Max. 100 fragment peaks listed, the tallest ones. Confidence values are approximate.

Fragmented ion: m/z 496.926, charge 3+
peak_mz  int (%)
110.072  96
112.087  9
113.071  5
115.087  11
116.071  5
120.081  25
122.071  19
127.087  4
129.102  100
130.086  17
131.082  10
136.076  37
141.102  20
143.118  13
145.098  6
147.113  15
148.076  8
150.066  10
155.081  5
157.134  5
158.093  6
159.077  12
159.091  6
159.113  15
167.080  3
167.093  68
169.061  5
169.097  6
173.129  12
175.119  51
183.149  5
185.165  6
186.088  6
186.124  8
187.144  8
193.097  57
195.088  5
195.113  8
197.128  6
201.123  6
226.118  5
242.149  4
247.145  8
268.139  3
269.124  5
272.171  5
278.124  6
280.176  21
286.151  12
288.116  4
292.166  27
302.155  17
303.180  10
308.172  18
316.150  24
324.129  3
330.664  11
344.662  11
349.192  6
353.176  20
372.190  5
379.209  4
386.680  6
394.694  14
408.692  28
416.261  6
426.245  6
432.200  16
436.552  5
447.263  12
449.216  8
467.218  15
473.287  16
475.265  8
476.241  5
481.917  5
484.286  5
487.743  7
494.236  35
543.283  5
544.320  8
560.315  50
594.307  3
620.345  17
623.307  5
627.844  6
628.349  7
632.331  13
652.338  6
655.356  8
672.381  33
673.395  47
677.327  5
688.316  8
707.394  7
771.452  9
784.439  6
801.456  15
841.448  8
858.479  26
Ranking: {"H[Carbamidomethyl]LADHGQLSGIQR": "low, 50%", "[Carbamidomethyl]-HLADHGQLSGIQR": "low, 40%"}
From protein: Small ribosomal subunit protein uS14m (MRPS14, O60783)
Location: 113-125
Assignments (top candidate): immonium H (110.072), immonium R-NH3 (112.087), y1-NH3 (158.093), a1 (167.093), y1 (175.119), a2 (280.176), y2-NH3 (286.151), y2 (303.180), b2 (308.172), b5 2+ (316.150), internal ADH (324.129), b6 2+ (344.662), b3 (379.209), b7 2+ (408.692), y3 (416.261), y4 (473.287), b4 (494.236), y5-NH3 (543.283), y5 (560.315), y6 (673.395), b6 (688.316), y7-NH3 (784.439), y7 (801.456), y8-NH3 (841.448), y8 (858.479)

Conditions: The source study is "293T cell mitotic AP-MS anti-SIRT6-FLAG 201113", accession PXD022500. Derived from Homo sapiens. Sample details: strain: HEK293T; material: cells; treatment: paclitaxel (mitotic arrest); time: mitosis; medium: DMEM with 10% fetal bovine serum; extract: anti-FLAG immunoprecipitation, in-gel digest. Proteolysis: trypsin. Spectra were acquired by HCD fragmentation; the instrument was Q Exactive HF.